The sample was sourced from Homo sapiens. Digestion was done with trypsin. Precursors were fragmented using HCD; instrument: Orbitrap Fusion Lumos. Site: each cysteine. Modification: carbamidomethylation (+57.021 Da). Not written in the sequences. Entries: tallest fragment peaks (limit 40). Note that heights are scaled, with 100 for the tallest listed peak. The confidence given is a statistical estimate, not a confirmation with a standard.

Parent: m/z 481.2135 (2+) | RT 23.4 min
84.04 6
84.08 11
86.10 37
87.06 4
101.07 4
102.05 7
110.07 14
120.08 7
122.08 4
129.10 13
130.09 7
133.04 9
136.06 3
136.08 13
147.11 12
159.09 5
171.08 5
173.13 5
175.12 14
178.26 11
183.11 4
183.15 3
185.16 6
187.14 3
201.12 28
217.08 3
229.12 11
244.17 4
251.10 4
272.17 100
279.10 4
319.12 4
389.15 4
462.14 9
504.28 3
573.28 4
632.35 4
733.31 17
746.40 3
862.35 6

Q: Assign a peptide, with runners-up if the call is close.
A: VECWDPR
Certainty: 99%

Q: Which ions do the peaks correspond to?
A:
- y2, 272.17
- a2, 201.12
- y5, 733.31
- y1, 175.12
- b2, 229.12
- int. CWD, 462.14
- immonium C(cam), 133.04
- immonium E, 102.05
- y6, 862.35
- immonium E-H2O, 84.04
- immonium W, 159.09
- b3, 389.15
- y4, 573.28